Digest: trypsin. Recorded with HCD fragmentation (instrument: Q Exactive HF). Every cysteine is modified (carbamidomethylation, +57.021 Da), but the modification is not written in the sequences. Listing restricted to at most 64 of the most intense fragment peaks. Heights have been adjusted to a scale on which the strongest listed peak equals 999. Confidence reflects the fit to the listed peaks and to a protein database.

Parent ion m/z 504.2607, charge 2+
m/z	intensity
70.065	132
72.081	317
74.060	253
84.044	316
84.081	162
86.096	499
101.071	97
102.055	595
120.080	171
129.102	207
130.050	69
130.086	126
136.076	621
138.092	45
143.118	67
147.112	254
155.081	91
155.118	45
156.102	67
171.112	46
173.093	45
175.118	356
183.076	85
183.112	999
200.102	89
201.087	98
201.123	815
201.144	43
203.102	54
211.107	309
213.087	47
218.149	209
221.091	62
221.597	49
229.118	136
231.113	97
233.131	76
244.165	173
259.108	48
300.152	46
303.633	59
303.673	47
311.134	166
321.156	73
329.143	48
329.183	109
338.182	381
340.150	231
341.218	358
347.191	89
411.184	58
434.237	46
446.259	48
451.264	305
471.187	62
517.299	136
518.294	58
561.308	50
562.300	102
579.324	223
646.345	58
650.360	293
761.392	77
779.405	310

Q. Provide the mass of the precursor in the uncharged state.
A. Computed: 1006.507 Da. Method: (m/z − 1.00728) × 2.

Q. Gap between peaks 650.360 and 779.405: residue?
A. A gap of 129.045 fits glutamate (E), residue mass 129.043.

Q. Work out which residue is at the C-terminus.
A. That is arginine (R).

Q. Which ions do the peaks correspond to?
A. y1 +R = 175.118, y2 +Y = 338.182, y3 +I = 451.264, y4 +Q = 579.324, y5 +A = 650.360, y6 +E = 779.405, b2 +EV = 229.118, y2-NH3 = 321.156, y3-NH3 = 434.237, y4-NH3 = 562.300, y6-H2O = 761.392, b2-H2O = 211.107, b3-H2O = 340.150, b4-H2O = 411.184, a1 = 102.055, a2 = 201.123, int(EA-CO) = 173.093, int(EA-H2O) = 183.076, int(AQ) = 200.102, int(EA) = 201.087, int(VEA) = 300.152, int(EAQ-H2O) = 311.134, int(EAQ) = 329.143, imm V = 72.081, imm E-H2O = 84.044, imm L/I = 86.096, imm Q = 101.071, imm Y = 136.076

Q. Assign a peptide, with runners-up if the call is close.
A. EVEAQIYR [confident, 99%]

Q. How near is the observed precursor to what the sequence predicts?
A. The theoretical m/z is 504.2615, which gives an error of -1.5 ppm.

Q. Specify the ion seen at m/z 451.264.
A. Peak m/z 451.264 -> y3: the last 3 residues (IYR), charge 1+.